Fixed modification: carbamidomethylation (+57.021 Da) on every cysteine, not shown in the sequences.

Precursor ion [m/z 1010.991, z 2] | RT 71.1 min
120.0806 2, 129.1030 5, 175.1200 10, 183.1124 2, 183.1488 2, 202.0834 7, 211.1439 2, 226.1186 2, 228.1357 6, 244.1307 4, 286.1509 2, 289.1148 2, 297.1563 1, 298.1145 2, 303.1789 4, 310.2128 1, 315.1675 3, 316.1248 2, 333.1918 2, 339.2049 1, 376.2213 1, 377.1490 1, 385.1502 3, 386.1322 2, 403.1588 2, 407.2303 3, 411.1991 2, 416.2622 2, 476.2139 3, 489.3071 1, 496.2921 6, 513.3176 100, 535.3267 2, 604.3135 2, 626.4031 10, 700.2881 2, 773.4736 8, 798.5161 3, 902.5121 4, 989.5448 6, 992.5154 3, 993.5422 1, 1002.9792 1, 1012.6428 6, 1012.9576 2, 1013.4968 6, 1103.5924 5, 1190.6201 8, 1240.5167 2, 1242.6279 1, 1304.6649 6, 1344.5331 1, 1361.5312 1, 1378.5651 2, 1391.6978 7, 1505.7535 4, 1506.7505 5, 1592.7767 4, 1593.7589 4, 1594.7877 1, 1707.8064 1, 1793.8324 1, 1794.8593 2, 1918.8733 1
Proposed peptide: INSNSNSNSNSEFIPLQR
Assignment confidence: 99%
Also possible: none
Mods: none
Molecular formula: C83H133N27O32
Intensity explained: 76%
Bond coverage: 16 of 17
Taxon: Candida albicans
Neutral mass: 2019.967 Da
Order taken from the database: I1-N2
Interpreted peaks:
imm(F) 120.0806
y1 175.1200
internal IP-CO 183.1488
internal NS 202.0834
internal IP 211.1439
b2 228.1357
y2-NH3 286.1509
internal SNS 289.1148
b3-H2O 297.1563
internal NSN-H2O 298.1145
y2 303.1789
b3 315.1675
internal NSN 316.1248
internal PLQ 339.2049
internal NSNS 403.1588
b4-H2O 411.1991
y3 416.2622
y4-NH3 496.2921
y4 513.3176
y5 626.4031
b7-NH3 700.2881
y6 773.4736
y7 902.5121
y8 989.5448
y9 1103.5924
y10 1190.6201
y11 1304.6649
b13-NH3 1378.5651
y12 1391.6978
y13 1505.7535
y13 iso1 1506.7505
y14 1592.7767
y16 1793.8324

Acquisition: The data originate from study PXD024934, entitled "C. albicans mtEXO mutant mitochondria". The biological source of the sample is Candida albicans. Sample conditions: material: isolated mitochondria; extract: FASP trypsin digest. Digestion enzyme: trypsin. Setup: LTQ Orbitrap Elite, HCD.